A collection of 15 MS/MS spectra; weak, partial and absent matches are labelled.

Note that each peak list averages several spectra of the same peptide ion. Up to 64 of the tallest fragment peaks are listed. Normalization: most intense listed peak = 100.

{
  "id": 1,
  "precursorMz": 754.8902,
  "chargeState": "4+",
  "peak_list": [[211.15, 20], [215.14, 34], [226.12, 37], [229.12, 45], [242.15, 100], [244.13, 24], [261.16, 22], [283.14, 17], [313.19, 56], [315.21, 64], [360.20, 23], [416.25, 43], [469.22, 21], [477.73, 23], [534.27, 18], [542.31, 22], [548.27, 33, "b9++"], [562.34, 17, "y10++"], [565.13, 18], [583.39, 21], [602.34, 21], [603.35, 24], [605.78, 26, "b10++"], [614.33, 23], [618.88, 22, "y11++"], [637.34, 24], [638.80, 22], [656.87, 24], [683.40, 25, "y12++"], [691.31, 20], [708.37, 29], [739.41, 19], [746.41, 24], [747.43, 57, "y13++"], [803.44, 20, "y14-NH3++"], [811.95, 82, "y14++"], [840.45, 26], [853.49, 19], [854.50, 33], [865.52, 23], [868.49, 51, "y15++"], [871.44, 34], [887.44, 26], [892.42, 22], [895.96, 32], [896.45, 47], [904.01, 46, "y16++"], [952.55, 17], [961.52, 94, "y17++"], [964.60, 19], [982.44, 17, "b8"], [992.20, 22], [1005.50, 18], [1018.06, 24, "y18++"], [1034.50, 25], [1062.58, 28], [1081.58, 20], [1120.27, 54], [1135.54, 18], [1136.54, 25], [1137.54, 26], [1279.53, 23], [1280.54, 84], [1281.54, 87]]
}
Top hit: Q[Gln->pyro-Glu]QHKADQYLDALEQEIVHRAPLFAGR
Match confidence: 0.90
Mods: cyclisation to pyroglutamate on Q1
Explained intensity: 25%
Backbone bonds with an ion: 9 of 25
Species: Escherichia coli
Order not shown by the fragments: Q1-Y8, V17-R26

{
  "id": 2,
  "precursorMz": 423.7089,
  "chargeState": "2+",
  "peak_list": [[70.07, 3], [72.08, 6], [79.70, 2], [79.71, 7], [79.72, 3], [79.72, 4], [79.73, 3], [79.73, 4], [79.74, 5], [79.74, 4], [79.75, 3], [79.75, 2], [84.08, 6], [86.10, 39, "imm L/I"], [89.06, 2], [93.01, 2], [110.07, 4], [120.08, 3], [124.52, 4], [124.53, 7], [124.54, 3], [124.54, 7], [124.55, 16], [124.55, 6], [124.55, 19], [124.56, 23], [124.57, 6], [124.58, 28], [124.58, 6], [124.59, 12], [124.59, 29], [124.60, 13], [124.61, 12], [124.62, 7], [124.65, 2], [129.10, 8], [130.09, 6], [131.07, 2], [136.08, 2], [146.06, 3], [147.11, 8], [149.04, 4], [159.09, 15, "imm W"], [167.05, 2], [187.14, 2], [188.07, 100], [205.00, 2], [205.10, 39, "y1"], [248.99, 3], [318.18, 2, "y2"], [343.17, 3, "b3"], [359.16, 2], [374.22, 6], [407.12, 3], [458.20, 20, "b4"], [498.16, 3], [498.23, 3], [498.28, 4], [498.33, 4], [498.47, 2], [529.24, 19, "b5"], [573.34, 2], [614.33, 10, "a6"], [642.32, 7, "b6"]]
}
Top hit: RADDALW
Match confidence: 0.98
Mods: none
Explained intensity: 26%
Backbone bonds with an ion: 4 of 6
Species: Escherichia coli
Order not shown by the fragments: R1-D3

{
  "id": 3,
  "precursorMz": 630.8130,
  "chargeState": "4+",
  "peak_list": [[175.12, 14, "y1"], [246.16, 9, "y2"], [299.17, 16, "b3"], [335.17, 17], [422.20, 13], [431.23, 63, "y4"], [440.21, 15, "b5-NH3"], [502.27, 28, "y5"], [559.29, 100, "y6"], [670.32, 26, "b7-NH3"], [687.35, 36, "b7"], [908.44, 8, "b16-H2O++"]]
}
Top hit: QGLSAMVQLLEHYFSEQGAGQAR
Match confidence: 0.90
Mods: none
Explained intensity: 91%
Backbone bonds with an ion: 7 of 22
Species: Escherichia coli
Order not shown by the fragments: Q1-L3, S4-V7, Q8-Q17, G20-Q21

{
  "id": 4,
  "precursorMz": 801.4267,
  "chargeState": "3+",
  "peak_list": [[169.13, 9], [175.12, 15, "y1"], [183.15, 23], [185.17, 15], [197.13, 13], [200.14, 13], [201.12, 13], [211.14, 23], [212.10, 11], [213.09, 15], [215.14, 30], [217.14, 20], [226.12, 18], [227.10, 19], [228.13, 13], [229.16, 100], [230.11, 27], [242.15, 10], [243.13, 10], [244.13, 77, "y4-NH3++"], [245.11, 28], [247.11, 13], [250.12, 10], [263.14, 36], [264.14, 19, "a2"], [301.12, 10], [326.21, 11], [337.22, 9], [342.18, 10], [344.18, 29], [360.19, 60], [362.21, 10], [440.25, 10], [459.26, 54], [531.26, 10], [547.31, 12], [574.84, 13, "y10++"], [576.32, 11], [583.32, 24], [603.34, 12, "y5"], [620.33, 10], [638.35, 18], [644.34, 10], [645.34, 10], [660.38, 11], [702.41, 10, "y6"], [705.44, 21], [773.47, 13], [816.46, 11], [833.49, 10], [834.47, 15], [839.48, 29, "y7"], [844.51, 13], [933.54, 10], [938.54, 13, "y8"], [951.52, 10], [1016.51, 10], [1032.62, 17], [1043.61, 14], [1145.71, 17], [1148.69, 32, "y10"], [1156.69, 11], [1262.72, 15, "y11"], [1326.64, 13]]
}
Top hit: QYWSYLLWNPLVHVVELSR
Match confidence: 0.90
Mods: none
Explained intensity: 19%
Backbone bonds with an ion: 7 of 18
Order not shown by the fragments: Q1-W8, P10-L11, V15-S18

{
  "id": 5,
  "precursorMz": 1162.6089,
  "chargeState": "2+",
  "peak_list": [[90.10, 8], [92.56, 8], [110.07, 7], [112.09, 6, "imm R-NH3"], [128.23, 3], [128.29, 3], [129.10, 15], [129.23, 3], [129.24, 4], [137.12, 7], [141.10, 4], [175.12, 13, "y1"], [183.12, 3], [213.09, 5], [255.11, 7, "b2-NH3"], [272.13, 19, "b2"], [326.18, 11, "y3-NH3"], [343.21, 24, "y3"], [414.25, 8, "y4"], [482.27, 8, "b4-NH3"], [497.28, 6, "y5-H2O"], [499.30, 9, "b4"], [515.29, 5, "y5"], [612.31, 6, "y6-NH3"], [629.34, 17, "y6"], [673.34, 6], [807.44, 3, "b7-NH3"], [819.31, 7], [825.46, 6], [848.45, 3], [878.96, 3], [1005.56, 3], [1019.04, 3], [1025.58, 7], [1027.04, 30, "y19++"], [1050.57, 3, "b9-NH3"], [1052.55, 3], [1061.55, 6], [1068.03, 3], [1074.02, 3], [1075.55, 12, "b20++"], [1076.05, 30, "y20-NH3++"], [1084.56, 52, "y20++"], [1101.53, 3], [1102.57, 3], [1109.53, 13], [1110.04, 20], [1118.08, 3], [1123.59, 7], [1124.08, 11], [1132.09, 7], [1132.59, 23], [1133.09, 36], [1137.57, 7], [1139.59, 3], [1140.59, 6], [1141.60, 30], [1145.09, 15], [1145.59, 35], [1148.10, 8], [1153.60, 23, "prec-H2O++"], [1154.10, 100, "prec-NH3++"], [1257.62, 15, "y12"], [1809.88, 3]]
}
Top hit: RDVKPVESRPASPFENTAPAR
Match confidence: 0.90
Mods: none
Explained intensity: 54%
Backbone bonds with an ion: 9 of 20
Species: Escherichia coli
Order not shown by the fragments: V3-K4, P5-R9, P10-E15, P19-A20

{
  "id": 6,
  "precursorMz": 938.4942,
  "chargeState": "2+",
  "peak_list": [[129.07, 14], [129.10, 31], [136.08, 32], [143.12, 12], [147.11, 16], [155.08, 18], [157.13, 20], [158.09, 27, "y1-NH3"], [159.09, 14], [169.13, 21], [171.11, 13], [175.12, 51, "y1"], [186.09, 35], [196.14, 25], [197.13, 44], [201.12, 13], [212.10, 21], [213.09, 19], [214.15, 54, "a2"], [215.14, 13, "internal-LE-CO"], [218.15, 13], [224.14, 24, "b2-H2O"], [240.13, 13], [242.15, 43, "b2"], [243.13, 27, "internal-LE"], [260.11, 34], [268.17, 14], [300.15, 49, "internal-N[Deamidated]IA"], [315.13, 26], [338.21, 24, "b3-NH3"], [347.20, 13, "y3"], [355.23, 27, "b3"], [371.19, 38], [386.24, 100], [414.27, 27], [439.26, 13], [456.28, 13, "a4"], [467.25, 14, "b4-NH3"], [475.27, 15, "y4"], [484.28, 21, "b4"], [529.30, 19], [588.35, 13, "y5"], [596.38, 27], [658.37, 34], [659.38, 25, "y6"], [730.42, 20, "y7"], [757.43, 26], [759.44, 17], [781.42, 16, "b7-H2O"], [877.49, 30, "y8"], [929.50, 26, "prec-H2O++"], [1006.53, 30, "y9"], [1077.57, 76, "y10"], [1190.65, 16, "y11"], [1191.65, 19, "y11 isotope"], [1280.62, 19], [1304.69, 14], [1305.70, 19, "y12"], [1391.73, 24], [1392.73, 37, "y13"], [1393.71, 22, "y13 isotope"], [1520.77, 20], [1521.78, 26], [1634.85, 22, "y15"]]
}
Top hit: QLLESN[Deamidated]IAEFAALQATR
Match confidence: 0.99
Mods: deamidation on N6
Explained intensity: 48%
Backbone bonds with an ion: 14 of 16
Species: Escherichia coli
Order not shown by the fragments: Q1-L2, A15-T16

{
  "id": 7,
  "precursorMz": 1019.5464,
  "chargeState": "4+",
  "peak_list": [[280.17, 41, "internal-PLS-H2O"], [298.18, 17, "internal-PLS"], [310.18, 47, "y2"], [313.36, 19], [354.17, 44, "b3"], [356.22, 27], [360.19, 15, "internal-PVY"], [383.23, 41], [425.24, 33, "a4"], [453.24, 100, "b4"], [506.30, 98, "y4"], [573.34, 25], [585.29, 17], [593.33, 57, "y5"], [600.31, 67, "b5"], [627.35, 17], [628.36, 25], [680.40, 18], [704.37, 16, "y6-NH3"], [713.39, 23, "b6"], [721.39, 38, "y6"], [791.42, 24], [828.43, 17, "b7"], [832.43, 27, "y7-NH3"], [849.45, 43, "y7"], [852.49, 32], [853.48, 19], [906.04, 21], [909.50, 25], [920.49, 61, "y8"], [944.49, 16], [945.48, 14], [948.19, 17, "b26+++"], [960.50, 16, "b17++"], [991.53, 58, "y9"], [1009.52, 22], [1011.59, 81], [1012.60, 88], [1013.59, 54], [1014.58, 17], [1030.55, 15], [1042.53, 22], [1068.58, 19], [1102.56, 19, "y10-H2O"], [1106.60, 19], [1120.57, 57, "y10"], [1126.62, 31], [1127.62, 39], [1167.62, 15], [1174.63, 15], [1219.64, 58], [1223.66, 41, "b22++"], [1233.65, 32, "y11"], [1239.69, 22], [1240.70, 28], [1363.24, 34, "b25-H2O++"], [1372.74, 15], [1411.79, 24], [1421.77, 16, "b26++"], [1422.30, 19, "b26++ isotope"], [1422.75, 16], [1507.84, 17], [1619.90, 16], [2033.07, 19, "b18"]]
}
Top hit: Q[Gln->pyro-Glu]LEVFLDPNDPKVIEQAIKDGIPLSVIEAAQQSPVYK
Match confidence: 0.90
Mods: cyclisation to pyroglutamate on Q1
Explained intensity: 52%
Backbone bonds with an ion: 17 of 36
Order not shown by the fragments: Q1-E3, P8-A17, K19-I22, P23-V26, P34-V35, Y36-K37

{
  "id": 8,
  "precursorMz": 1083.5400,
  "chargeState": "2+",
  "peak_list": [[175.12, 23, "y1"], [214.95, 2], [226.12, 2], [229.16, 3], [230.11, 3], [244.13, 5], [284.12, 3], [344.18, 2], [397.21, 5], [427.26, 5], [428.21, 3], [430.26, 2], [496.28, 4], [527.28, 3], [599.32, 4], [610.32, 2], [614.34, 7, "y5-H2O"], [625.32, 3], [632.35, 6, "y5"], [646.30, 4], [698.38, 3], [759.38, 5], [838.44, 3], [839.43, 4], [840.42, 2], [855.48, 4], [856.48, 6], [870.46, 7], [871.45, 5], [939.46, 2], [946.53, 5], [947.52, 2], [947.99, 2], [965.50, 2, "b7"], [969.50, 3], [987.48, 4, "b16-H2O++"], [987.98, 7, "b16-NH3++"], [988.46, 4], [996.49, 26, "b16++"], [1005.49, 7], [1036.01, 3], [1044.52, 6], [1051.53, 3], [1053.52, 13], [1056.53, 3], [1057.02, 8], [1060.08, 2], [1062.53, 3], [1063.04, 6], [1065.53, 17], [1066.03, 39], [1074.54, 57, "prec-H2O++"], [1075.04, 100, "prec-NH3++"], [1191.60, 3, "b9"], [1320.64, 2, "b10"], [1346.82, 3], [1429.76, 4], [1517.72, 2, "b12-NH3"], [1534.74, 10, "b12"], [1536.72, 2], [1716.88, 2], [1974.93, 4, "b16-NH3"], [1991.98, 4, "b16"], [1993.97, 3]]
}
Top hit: QLSFFWRPEEVDVSRDR
Match confidence: 0.90
Mods: none
Explained intensity: 52%
Backbone bonds with an ion: 5 of 16
Species: Escherichia coli
Order not shown by the fragments: Q1-R7, P8-E9, V11-D12, V13-D16

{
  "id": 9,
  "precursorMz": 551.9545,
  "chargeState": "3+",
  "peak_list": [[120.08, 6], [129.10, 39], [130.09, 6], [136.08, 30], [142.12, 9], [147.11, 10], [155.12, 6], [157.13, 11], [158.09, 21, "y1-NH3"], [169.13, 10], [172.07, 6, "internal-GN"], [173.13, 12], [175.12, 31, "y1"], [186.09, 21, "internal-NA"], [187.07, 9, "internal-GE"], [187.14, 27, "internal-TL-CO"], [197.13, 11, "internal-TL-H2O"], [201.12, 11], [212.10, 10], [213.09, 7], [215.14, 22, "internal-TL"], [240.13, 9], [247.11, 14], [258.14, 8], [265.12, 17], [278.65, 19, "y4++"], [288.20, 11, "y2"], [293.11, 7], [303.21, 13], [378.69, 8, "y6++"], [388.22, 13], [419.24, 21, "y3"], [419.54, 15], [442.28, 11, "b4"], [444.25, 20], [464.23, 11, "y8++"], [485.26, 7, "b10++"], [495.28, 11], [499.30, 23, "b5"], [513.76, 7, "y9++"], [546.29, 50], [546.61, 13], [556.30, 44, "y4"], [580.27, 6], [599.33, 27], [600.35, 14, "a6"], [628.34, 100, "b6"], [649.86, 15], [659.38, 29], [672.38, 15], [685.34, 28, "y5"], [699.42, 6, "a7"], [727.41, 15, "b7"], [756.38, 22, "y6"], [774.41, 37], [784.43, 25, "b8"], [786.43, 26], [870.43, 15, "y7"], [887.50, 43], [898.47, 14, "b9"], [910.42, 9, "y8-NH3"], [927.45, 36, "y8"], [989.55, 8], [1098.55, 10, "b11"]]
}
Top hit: RATLGEVGNAEHMLR
Match confidence: 0.99
Mods: none
Explained intensity: 52%
Backbone bonds with an ion: 11 of 14
Species: Escherichia coli
Order not shown by the fragments: R1-L4

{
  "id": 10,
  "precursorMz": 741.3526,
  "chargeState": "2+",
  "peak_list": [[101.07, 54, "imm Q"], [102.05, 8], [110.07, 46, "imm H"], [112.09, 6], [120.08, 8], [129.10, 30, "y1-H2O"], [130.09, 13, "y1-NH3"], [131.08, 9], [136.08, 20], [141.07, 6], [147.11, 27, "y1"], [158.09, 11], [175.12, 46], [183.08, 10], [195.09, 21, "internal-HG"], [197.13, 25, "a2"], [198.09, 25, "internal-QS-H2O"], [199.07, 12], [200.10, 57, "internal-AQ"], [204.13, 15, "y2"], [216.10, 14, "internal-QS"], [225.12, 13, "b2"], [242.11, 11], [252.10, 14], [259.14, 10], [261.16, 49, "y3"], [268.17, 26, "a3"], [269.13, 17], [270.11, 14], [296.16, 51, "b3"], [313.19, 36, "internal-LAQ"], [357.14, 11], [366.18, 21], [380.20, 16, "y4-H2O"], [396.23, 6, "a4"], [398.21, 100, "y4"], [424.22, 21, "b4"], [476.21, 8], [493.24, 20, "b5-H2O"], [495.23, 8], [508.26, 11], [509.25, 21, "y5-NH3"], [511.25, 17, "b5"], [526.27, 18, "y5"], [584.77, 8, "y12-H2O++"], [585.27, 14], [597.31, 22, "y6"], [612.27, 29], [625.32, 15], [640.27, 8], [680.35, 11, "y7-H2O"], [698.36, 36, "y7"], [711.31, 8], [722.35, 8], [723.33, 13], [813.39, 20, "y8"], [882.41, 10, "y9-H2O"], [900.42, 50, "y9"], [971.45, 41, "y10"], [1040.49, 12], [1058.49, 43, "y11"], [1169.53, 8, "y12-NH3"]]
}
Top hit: Q[Gln->pyro-Glu]LAQSASDTAQHGGK
Match confidence: 0.99
Mods: cyclisation to pyroglutamate on Q1
Explained intensity: 73%
Backbone bonds with an ion: 13 of 14
Species: Escherichia coli
Order not shown by the fragments: Q1-L2

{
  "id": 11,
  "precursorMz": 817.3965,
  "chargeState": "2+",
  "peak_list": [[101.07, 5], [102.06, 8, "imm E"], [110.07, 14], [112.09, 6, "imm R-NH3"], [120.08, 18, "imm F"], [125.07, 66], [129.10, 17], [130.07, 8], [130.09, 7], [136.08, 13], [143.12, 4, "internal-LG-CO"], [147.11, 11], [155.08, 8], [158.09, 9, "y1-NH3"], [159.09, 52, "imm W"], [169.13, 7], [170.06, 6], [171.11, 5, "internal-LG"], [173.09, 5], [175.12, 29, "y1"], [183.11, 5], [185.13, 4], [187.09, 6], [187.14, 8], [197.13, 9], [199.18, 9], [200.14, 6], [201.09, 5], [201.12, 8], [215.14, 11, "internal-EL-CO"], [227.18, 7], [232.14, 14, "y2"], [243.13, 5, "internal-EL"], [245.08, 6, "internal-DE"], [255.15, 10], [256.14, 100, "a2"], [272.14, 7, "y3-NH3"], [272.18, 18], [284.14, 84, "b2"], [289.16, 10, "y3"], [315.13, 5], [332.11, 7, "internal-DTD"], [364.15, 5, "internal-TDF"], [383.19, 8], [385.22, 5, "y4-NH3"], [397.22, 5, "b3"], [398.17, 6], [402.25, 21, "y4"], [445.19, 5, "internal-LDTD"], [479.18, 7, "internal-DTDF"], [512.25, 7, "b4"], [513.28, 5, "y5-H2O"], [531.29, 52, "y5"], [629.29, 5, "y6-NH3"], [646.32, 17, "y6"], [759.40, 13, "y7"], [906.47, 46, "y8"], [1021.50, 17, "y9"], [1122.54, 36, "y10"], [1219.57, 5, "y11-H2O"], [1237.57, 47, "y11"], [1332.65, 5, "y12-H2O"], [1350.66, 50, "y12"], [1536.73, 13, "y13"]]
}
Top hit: PWLDTDFIDELGGR
Match confidence: 0.99
Mods: none
Explained intensity: 73%
Backbone bonds with an ion: 13 of 13
Species: Escherichia coli
Order not shown by the fragments: none

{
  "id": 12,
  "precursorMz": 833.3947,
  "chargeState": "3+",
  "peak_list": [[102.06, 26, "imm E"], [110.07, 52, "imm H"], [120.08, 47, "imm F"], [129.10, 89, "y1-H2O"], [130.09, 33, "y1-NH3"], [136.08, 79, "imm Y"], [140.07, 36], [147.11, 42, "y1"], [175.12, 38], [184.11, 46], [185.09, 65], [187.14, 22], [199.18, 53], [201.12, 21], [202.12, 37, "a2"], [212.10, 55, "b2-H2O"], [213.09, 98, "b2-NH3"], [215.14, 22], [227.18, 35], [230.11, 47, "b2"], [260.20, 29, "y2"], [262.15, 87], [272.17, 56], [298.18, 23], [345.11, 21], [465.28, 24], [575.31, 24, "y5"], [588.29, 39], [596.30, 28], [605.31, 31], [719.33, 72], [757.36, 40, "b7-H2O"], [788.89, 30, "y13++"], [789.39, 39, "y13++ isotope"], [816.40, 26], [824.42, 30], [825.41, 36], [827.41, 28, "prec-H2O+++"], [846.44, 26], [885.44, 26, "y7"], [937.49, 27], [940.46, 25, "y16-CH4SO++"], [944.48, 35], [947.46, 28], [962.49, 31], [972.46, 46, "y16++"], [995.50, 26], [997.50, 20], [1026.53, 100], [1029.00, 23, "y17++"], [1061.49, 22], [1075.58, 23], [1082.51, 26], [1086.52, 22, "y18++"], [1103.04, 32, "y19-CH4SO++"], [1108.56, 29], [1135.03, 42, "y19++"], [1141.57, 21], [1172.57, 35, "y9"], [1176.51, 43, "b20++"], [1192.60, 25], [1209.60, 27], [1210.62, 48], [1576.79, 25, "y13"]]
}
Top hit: QTPDIGYM[Oxidation]PGHLTWYFGEELK
Match confidence: 0.99
Mods: oxidation on M8
Explained intensity: 46%
Backbone bonds with an ion: 10 of 20
Order not shown by the fragments: Q1-T2, G6-M8, P9-L12, T13-W14, Y15-F16, G17-E19

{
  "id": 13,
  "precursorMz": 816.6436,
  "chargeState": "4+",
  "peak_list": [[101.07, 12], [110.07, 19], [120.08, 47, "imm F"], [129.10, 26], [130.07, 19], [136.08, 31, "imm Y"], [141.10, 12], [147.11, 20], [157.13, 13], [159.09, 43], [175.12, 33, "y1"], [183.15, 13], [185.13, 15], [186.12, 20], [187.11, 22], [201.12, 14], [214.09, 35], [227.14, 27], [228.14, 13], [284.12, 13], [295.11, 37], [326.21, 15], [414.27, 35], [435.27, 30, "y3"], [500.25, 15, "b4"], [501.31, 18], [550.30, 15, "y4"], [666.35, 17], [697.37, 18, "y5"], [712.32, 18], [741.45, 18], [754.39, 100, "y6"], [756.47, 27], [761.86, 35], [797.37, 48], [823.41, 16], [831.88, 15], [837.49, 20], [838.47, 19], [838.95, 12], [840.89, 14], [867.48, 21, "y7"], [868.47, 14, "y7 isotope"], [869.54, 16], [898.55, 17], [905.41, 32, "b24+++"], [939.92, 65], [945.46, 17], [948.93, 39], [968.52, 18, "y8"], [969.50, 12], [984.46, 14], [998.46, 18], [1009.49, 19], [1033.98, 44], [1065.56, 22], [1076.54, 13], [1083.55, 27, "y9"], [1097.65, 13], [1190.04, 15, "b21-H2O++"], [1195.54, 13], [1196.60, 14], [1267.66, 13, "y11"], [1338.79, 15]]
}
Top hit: RDIDEN[Deamidated]RTEYMVASESVALDTLGFDFLR
Match confidence: 0.90
Mods: deamidation on N6
Explained intensity: 29%
Backbone bonds with an ion: 10 of 27
Species: Escherichia coli
Order not shown by the fragments: R1-D4, E5-V17, A18-L19, F26-L27

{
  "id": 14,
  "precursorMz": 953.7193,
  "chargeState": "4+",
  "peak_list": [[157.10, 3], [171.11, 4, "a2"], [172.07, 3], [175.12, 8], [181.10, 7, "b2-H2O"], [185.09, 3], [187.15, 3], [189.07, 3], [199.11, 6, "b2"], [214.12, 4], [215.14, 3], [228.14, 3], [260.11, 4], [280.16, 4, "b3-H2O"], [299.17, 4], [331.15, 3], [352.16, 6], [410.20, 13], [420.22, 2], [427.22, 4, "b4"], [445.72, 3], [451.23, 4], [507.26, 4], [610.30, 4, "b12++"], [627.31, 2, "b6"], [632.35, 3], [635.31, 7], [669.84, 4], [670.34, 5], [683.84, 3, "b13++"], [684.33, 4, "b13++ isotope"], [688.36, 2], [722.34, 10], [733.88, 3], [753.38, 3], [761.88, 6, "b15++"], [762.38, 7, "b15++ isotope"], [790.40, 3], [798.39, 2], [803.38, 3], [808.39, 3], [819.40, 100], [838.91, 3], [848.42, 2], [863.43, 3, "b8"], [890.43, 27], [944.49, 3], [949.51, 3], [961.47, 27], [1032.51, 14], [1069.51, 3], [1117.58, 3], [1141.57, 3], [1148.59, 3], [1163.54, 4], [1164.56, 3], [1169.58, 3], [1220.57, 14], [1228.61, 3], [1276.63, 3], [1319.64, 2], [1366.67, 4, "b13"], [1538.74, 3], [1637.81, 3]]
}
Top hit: PTVEAEVHLEGGFVGMAAAPSGASTGSREALELRDGDK
Match confidence: 0.60

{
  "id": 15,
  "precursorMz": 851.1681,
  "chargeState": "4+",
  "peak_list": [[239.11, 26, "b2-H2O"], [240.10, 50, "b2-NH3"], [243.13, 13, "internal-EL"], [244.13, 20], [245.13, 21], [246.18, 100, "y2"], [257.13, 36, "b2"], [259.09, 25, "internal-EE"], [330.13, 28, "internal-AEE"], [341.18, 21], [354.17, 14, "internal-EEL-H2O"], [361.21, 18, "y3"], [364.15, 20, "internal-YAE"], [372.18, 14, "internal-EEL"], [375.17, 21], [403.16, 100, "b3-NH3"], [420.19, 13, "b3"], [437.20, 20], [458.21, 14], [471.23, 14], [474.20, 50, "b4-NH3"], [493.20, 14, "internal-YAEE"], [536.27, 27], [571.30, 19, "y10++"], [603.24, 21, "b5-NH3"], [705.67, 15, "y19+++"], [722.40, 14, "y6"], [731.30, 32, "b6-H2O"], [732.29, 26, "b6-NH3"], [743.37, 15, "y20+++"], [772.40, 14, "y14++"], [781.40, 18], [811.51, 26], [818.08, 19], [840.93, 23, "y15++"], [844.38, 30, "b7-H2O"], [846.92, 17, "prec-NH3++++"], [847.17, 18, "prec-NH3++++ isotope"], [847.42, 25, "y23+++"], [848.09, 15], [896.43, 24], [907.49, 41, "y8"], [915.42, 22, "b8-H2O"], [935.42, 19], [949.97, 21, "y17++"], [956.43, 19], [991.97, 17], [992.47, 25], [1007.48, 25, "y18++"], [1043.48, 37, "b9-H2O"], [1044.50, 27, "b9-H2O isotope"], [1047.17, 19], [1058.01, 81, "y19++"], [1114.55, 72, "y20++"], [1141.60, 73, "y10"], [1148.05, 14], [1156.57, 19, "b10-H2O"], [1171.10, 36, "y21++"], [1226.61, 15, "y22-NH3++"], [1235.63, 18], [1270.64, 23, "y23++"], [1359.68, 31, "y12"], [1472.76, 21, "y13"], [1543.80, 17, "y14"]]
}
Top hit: QQYAEELAQLITDSMHALSMPHGQFTIDVK
Match confidence: 0.99
Mods: none
Explained intensity: 78%
Backbone bonds with an ion: 17 of 29
Species: Escherichia coli
Order not shown by the fragments: A4-L7, A8-Q9, S14-M15, S19-M20, P21-H22, G23-Q24, F25-I27, V29-K30

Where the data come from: Derived from Escherichia coli. Fragment ions were generated by HCD.